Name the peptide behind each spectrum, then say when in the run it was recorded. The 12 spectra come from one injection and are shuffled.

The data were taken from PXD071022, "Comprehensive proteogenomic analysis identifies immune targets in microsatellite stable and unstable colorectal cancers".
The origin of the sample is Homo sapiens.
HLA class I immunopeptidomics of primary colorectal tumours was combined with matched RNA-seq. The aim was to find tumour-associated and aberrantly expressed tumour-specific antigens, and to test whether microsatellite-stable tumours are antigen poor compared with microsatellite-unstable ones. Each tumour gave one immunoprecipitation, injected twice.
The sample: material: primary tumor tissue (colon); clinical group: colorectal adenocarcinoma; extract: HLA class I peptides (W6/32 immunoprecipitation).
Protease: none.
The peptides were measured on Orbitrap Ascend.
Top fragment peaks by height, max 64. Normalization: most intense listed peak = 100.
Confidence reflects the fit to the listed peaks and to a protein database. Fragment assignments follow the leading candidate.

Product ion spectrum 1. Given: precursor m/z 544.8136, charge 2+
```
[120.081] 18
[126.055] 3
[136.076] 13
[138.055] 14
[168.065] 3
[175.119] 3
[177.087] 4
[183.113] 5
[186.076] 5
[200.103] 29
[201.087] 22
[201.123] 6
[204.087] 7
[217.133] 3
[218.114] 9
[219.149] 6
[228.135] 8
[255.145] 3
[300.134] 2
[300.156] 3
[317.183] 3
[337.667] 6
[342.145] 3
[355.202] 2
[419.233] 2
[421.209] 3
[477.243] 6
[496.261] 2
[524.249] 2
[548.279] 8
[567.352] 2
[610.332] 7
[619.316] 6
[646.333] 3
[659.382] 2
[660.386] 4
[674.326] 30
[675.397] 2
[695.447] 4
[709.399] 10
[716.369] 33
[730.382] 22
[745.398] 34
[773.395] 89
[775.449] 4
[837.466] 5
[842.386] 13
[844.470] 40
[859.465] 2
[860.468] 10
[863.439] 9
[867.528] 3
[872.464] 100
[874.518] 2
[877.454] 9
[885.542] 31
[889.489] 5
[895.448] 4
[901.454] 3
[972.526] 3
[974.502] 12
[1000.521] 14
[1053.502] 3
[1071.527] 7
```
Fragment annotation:
300.16 → b(3)-17
317.18 → b(3)
337.67 → b(6)^2+
646.33 → a(6)
674.33 → b(6)
745.40 → a(7)
773.40 → b(7)
844.47 → a(8)
859.47 → y(8)
872.46 → b(8)
Top candidate: KTSEEVVVVV, 95%
Retention time: 37.2 min

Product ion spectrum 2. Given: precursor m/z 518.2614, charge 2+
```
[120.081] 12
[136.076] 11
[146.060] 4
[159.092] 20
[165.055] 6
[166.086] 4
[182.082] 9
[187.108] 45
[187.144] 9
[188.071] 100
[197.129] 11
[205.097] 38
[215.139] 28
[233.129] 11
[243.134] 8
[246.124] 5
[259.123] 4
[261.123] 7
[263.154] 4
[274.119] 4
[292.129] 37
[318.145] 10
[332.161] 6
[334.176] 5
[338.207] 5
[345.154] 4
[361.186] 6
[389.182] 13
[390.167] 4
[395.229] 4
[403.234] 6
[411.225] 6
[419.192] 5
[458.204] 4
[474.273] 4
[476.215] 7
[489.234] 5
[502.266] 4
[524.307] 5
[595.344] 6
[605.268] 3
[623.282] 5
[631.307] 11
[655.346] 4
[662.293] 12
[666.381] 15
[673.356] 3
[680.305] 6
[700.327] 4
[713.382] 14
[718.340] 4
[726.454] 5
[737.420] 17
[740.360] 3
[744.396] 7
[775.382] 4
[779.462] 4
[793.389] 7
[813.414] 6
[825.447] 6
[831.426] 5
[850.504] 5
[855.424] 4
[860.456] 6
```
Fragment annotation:
136.08 → Y immonium
159.09 → W immonium
205.10 → y(1)
215.14 → a(2)
243.13 → b(2)
274.12 → y(2)-18
292.13 → y(2)
318.15 → GPY internal
332.16 → PYA internal
338.21 → b(3)-18
345.15 → y(3)-18
389.18 → GPYA internal
395.23 → b(4)-18
419.19 → PYAS internal
605.27 → y(5)-18
623.28 → y(5)
655.35 → b(6)-18
662.29 → y(6)-18
673.36 → b(6)
680.31 → y(6)
744.40 → b(7)
775.38 → y(7)-18
793.39 → y(7)
813.41 → b(8)-18
831.43 → b(8)
Top candidate: EIIGPYASW, 99%
Retention time: 102.7 min

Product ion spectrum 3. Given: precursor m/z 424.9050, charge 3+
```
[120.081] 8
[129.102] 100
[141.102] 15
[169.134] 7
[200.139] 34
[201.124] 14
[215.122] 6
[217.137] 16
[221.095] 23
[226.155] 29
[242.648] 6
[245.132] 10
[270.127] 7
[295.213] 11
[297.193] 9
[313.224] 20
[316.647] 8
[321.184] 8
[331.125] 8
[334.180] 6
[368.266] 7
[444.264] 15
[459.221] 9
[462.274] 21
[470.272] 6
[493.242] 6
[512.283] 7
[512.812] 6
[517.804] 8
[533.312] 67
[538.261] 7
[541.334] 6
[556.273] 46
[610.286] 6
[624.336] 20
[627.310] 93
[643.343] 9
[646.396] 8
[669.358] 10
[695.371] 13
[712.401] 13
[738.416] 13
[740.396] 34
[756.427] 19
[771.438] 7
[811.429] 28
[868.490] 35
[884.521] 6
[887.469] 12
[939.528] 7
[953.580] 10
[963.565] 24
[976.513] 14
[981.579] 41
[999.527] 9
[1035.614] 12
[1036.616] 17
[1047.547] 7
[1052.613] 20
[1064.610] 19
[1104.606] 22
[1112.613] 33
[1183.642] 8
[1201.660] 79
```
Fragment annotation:
141.10 → a(2)
221.10 → y(2)
297.19 → b(3)
313.22 → LAK internal
331.13 → SQD internal
334.18 → y(3)
444.26 → y(4)-18
459.22 → KSQD internal
462.27 → y(4)
512.28 → b(5)
517.80 → b(10)-18^2+
533.31 → y(5)
556.27 → PKSQD internal
610.29 → b(6)-17
627.31 → b(6)
646.40 → y(6)
669.36 → PKSQDL internal
712.40 → a(7)
740.40 → b(7)
811.43 → b(8)
939.53 → b(9)
976.51 → y(9)
1052.61 → b(10)
1104.61 → y(10)
1183.64 → b(11)
1201.66 → y(11)
Top candidate: APKSQDLAKIMA, 99%
Retention time: 55.1 min

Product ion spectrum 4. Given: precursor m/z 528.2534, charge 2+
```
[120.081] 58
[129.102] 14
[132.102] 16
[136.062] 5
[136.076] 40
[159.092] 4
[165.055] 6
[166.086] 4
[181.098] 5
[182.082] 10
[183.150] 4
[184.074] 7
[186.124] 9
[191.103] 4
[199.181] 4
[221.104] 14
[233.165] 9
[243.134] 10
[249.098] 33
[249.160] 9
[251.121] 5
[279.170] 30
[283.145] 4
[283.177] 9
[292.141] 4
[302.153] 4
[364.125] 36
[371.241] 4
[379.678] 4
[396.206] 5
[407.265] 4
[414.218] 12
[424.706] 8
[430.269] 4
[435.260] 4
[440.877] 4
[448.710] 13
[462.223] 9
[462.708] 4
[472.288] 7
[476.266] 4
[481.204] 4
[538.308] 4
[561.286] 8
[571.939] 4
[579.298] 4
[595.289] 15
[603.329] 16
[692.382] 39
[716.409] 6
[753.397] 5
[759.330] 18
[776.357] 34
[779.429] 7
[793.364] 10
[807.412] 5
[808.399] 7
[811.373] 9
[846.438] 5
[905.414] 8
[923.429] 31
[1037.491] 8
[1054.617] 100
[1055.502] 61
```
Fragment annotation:
120.08 → F immonium
132.10 → y(1)
221.10 → a(2)
249.10 → b(2)
279.17 → y(2)
283.18 → PGK internal
364.13 → b(3)
414.22 → PGKM internal
462.71 → b(8)^2+
538.31 → y(4)
561.29 → PGKMF internal
692.38 → y(6)
759.33 → b(7)-18
807.41 → y(7)
1055.50 → parent
Top candidate: [-17.0265]-QHDPGKMFI, 99%
Retention time: 71.7 min

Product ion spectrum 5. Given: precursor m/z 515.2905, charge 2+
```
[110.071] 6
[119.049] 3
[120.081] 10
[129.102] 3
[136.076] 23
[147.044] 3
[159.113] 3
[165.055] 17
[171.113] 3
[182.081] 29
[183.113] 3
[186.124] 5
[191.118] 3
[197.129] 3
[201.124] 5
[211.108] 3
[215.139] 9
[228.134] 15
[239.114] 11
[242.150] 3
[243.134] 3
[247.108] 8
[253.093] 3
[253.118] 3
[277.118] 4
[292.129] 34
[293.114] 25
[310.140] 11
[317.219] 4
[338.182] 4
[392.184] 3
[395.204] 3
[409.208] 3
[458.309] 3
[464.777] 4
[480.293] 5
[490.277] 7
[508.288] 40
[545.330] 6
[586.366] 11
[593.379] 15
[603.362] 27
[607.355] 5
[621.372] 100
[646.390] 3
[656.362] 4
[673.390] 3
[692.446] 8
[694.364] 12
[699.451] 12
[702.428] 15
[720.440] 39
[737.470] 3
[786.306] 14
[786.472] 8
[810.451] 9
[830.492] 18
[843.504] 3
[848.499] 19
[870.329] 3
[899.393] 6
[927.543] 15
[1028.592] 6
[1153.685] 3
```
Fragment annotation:
110.07 → H immonium
136.08 → Y immonium
171.11 → GL internal
182.08 → y(1)
183.11 → TV-18 internal
201.12 → TV internal
228.13 → VQ internal
239.11 → b(2)
292.13 → y(2)-18
293.11 → y(2)-17
310.14 → y(2)
338.18 → b(3)
392.18 → y(3)-17
395.20 → b(4)
409.21 → y(3)
480.29 → a(5)
490.28 → b(5)-18
508.29 → b(5)
593.38 → a(6)
603.36 → b(6)-18
621.37 → b(6)
692.45 → a(7)
702.43 → b(7)-18
720.44 → b(7)
830.49 → b(8)-18
848.50 → b(8)
Top candidate: HTVGLIVQY, 99%
Retention time: 74.7 min

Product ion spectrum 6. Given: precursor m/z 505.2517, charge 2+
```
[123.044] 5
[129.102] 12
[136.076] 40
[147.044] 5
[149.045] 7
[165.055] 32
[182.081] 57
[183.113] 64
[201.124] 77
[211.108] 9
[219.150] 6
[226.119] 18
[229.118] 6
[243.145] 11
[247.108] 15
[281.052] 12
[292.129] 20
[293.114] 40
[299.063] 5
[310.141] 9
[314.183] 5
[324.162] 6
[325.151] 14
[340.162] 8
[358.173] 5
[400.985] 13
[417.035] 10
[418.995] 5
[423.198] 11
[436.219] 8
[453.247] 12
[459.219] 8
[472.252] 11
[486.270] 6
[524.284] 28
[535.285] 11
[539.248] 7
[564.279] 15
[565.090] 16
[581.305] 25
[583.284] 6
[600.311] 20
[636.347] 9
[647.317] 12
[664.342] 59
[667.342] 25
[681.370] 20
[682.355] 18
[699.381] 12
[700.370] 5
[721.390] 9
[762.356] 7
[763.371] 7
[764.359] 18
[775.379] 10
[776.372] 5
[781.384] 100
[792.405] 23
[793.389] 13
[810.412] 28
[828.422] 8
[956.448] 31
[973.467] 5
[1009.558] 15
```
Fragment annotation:
136.08 → Y immonium
182.08 → y(1)
201.12 → a(2)
211.11 → b(2)-18
229.12 → b(2)
243.15 → NK internal
292.13 → y(2)-18
293.11 → y(2)-17
310.14 → y(2)
314.18 → NKA internal
325.15 → b(3)-18
358.17 → AGTQ internal
453.25 → b(4)-18
524.28 → b(5)-18
539.25 → y(5)
581.31 → b(6)-18
667.34 → y(6)
682.36 → b(7)-18
700.37 → b(7)
763.37 → y(7)-18
764.36 → y(7)-17
781.38 → y(7)
810.41 → b(8)-18
828.42 → b(8)
Top candidate: EVNKAGTQY, 99%
Retention time: 18.6 min

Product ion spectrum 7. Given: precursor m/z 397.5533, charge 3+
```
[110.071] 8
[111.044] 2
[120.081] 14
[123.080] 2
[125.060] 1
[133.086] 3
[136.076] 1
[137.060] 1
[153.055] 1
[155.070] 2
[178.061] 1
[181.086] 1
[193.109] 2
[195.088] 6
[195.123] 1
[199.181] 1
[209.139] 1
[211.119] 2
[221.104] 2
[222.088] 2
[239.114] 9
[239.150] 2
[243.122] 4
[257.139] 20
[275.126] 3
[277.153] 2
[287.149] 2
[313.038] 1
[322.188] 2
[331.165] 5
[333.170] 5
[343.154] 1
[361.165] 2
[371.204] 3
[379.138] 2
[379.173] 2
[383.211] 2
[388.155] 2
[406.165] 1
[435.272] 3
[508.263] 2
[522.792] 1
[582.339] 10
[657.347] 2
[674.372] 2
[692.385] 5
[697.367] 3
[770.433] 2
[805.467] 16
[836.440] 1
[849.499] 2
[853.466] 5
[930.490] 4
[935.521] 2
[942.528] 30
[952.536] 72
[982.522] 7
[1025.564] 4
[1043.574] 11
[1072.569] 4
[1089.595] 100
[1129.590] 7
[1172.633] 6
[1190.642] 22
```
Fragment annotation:
110.07 → H immonium
120.08 → F immonium
211.12 → a(2)
221.10 → b(2)-18
239.11 → b(2)
371.20 → VRD internal
435.27 → y(3)
508.26 → HVRD internal
582.34 → y(4)
697.37 → y(5)
836.44 → y(6)-17
853.47 → y(6)
952.54 → y(7)
1025.56 → b(8)
1072.57 → y(8)-17
1089.60 → y(8)
1190.64 → parent
Top candidate: THVRDFRLF, 99%
Retention time: 72.4 min

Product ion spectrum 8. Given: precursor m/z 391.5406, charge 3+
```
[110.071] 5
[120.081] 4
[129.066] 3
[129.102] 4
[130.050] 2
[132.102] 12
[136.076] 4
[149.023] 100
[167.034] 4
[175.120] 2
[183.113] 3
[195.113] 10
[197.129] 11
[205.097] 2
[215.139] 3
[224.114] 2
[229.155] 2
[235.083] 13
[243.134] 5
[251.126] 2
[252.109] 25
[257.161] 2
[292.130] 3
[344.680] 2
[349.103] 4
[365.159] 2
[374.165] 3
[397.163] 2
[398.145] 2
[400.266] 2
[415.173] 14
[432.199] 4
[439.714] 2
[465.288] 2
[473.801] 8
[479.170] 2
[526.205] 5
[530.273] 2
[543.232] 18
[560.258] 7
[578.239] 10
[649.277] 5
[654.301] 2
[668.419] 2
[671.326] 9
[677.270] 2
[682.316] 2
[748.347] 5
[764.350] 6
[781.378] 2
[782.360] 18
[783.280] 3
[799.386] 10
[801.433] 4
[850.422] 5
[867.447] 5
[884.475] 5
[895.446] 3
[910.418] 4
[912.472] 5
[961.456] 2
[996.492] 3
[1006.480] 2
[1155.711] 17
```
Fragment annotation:
110.07 → H immonium
132.10 → y(1)
136.08 → Y immonium
224.11 → a(2)
235.08 → b(2)-17
243.13 → y(2)-18
252.11 → b(2)
397.16 → b(3)-18
398.15 → b(3)-17
415.17 → b(3)
526.21 → b(4)-17
543.23 → b(4)
654.30 → b(5)-17
671.33 → b(5)
781.38 → b(6)-18
782.36 → b(6)-17
799.39 → b(6)
884.48 → a(7)
895.45 → b(7)-17
912.47 → b(7)
Top candidate: NHYQKQLEI, 99%
Retention time: 43.9 min

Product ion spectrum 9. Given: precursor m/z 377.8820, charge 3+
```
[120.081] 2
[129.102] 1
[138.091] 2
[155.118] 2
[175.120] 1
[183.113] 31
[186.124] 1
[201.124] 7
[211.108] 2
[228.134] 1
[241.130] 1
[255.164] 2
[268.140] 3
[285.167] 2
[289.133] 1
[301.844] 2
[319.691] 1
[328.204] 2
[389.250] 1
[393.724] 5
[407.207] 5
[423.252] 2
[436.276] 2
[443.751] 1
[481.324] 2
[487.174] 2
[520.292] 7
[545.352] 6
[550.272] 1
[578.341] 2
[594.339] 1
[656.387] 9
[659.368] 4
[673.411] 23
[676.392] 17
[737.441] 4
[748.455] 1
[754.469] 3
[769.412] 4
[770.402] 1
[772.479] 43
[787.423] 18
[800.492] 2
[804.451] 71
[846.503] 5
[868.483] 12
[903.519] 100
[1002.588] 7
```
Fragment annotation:
201.12 → a(2)
211.11 → b(2)-18
228.13 → VQ internal
285.17 → QR internal
289.13 → y(2)-17
301.84 → y(7)^3+
393.72 → y(6)-18^2+
407.21 → y(3)
443.75 → y(7)-17^2+
520.29 → y(4)
594.34 → b(5)-18
659.37 → y(5)-17
676.39 → y(5)
787.42 → y(6)-17
804.45 → y(6)
903.52 → y(7)
1002.59 → y(8)
Top candidate: EVVQRLTRM, 99%
Retention time: 47.1 min

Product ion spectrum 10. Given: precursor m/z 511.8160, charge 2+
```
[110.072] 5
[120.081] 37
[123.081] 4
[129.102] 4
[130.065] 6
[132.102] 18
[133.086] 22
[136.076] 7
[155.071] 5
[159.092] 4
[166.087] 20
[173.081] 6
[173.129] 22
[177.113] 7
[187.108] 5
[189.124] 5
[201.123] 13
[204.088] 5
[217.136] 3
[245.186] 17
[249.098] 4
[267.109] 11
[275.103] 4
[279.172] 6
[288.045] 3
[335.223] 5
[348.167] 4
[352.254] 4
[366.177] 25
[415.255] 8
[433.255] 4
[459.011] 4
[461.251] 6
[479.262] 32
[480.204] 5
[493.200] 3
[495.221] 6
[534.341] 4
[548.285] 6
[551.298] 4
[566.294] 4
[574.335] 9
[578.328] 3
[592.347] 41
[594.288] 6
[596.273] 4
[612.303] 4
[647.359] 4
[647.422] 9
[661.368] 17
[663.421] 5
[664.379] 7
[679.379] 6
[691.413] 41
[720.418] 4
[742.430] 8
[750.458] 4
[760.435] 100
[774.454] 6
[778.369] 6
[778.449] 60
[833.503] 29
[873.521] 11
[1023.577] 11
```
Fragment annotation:
110.07 → H immonium
132.10 → y(1)
173.13 → SI-28 internal
187.11 → VS internal
201.12 → SI internal
245.19 → y(2)
249.10 → b(2)-18
267.11 → b(2)
348.17 → b(3)-18
366.18 → b(3)
461.25 → b(4)-18
479.26 → b(4)
574.34 → b(5)-18
592.35 → b(5)
663.42 → a(6)
691.41 → b(6)
760.44 → b(7)-18
778.45 → b(7)
873.52 → b(8)-18
Top candidate: EHVLLVSIL, 99%
Retention time: 112.1 min

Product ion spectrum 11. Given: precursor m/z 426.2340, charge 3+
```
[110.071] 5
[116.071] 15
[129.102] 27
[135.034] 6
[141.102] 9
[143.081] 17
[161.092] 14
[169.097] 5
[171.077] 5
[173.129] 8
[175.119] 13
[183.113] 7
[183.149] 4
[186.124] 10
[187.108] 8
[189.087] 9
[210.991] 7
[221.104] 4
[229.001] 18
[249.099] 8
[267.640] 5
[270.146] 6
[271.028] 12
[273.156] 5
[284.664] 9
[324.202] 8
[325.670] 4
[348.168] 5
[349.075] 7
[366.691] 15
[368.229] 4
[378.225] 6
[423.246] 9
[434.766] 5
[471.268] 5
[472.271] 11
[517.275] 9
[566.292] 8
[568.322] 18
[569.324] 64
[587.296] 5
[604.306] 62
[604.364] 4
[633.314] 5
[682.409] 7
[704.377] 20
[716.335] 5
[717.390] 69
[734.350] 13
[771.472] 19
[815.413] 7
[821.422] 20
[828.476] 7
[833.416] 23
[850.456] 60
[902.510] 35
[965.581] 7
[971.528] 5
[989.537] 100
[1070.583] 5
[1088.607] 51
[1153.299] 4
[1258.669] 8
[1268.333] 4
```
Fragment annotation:
161.09 → a(2)
169.10 → VS-18 internal
171.08 → b(2)-18
175.12 → y(1)
186.12 → GK internal
187.11 → VS internal
189.09 → b(2)
270.15 → b(3)-18
273.16 → SGK internal
423.25 → y(7)^2+
517.28 → y(4)
604.31 → y(5)
717.39 → y(6)
902.51 → y(8)
971.53 → y(9)-18
989.54 → y(9)
1088.61 → y(10)
Top candidate: STVSGKLSNVER, 99%
Retention time: 31.6 min

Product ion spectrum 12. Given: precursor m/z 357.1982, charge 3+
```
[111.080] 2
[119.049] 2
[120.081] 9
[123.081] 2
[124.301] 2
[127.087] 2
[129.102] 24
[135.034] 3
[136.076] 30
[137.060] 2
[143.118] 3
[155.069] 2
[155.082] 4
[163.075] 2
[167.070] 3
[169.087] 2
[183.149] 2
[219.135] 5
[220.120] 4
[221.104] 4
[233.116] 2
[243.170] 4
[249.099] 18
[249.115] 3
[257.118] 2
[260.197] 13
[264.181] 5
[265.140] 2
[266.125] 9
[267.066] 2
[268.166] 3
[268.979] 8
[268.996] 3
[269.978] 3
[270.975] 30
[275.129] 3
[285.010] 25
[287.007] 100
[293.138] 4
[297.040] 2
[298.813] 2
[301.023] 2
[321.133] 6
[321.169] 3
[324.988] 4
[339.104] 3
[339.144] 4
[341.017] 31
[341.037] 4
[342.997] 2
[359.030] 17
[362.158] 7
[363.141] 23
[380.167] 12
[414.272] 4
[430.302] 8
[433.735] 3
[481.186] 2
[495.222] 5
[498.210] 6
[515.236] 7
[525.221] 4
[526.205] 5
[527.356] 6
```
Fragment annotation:
136.08 → Y immonium
243.17 → y(2)-17
249.10 → b(2)-17
260.20 → y(2)
264.18 → y(5)^2+
266.13 → b(2)
268.17 → PGI internal
362.16 → b(3)-18
363.14 → b(3)-17
380.17 → b(3)
430.30 → y(4)
525.22 → b(4)-18
526.21 → b(4)-17
527.36 → y(5)
Top candidate: QHNYPGIKL, 99%
Retention time: 56.2 min